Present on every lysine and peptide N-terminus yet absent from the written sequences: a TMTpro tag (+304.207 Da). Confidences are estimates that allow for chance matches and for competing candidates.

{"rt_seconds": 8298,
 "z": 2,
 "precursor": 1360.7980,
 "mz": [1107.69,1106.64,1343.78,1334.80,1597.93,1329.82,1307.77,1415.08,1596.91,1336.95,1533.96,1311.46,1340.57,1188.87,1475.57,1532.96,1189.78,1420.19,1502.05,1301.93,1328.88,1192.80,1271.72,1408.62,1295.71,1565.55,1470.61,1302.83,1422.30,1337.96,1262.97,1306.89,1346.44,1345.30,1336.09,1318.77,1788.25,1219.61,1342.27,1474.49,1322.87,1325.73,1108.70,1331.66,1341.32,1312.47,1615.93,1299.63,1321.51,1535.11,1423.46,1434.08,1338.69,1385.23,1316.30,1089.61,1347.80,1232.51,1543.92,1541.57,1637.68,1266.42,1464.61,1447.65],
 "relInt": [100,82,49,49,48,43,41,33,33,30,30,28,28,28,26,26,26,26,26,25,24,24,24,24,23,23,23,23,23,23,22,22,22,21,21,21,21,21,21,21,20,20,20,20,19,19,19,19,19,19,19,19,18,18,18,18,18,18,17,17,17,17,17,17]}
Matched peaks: 1106.64 = y(7), 1306.89 = y(9) +SI, 1420.19 = y(10) +I, 1532.96 = y(11) +I, 1188.87 = b(9), 1301.93 = b(10) +I, 1415.08 = b(11) +I, 1502.05 = b(12) +S, 1189.78 = b(9) 13C, 1302.83 = b(10) 13C, 1533.96 = y(11) 13C
Potential peptides:
1) LWVGTGNGVIISIPLTETNK, strong
PTMs: only the fixed ones | Formula: C112[13C]14H208N26[15N]4O35 | Monoisotopic mass: 2719.5769 Da | Precursor error: +1.7 ppm | Bond coverage: 5 of 19 | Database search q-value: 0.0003 | Protein match: C-Jun-amino-terminal kinase-interacting protein 4 (SPAG9, O60271) | Position in protein: 1158-1177 | Species: Homo sapiens | Observed mass: 2719.581 Da

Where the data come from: Sample organism: Homo sapiens. Sample conditions: strain: HEK293T; material: cultured cells; extract: AHA-labelled newly synthesized proteins, streptavidin enrichment. The peptides result from digestion with trypsin. The measurements used Orbitrap Fusion Lumos as the mass spectrometer and CID for fragmentation. Fragment masses are of low resolution, good to about 0.5 m/z.